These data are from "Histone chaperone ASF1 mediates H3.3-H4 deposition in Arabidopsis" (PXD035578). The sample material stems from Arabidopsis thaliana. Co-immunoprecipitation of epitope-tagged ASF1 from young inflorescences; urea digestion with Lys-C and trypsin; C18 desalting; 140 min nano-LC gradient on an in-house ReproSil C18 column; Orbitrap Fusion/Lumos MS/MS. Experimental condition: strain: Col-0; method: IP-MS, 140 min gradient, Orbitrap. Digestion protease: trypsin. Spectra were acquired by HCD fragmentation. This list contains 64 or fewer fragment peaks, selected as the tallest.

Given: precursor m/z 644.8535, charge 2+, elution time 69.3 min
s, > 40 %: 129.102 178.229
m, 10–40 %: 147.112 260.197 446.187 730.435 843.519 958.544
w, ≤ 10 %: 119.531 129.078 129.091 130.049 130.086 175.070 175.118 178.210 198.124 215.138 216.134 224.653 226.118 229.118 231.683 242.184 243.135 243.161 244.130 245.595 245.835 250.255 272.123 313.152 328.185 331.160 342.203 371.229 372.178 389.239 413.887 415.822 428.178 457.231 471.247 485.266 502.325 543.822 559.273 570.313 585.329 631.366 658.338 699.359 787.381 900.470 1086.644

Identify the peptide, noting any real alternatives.
DSKDIVELELK
Reliability: 99%

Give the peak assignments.
147.112 = y1, 260.197 = y2, 389.239 = y3, 502.325 = y4, 631.366 = y5, 730.435 = y6, 843.519 = y7, 958.544 = y8, 1086.644 = y9, 543.822 = y9 2+, 331.160 = b3, 446.187 = b4, 559.273 = b5, 658.338 = b6, 787.381 = b7, 900.470 = b8, 129.102 = y1-H2O, 130.086 = y1-NH3, 242.184 = y2-H2O, 371.229 = y3-H2O, 313.152 = b3-H2O, 428.178 = b4-H2O, 175.070 = a2, 198.124 = internal-SK-H2O, 215.138 = internal-EL-CO, 216.134 = internal-SK, 229.118 = internal-DI, 243.135 = internal-EL, 244.130 = internal-KD, 328.185 = internal-DIV, 342.203 = internal-IVE, 372.178 = internal-ELE, 457.231 = internal-DIVE, 471.247 = internal-VELE

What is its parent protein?
Biotin carboxyl carrier protein of acetyl-CoA carboxylase 2, chloroplastic (BCCP2, Q9LLC1), residues 101 to 111 (shared; other genes: 1).

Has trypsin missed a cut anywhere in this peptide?
The peptide has 1, after K3.

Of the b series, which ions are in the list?
b3, b4, b5, b6, b7 and b8.

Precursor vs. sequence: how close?
We calculate m/z 644.8534, so the error is +0.2 ppm.